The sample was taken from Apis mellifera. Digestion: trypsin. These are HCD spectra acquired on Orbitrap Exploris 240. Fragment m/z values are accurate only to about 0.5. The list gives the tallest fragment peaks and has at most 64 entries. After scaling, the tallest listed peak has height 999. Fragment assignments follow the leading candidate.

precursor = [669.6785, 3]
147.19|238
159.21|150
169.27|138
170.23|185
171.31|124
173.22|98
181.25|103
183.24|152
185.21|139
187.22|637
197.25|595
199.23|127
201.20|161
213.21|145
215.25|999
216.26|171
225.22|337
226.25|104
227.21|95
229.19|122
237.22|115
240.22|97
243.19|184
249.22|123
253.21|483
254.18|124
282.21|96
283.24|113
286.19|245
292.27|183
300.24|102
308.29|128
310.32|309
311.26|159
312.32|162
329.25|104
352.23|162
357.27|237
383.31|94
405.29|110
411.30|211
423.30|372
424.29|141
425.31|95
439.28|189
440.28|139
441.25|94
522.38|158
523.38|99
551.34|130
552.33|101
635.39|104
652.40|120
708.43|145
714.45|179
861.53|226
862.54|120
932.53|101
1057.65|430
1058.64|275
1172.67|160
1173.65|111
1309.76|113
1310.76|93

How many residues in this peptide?
17 amino acid residues.

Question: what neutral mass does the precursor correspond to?
Multiplying (m/z − 1.00728) by 3 gives a neutral mass of 2006.014 Da.

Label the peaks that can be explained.
147.19  y1 +K
310.32  y2 +Y
423.30  y3 +L
551.34  y4 +Q
714.45  y5 +Y
861.53  y6 +F
1057.65  y8 +PV
1172.67  y9 +D
1309.76  y10 +H
243.19  b2 +EL
300.24  b3 +G
292.27  y2-18
405.29  y3-18
225.22  b2-18
282.21  b3-18
411.30  b4-18
932.53  b9-18
215.25  a2
424.29  y3 isotope
862.54  y6 isotope
1058.64  y8 isotope
1173.65  y9 isotope
1310.76  y10 isotope

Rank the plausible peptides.
ELGEVAVHDPVFYQLYK, 99%

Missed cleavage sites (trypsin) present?
Missed cleavages: none.

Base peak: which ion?
Ion: a2. m/z: 215.25. Corresponds to the first 2 residues (EL), charge 1+, minus CO.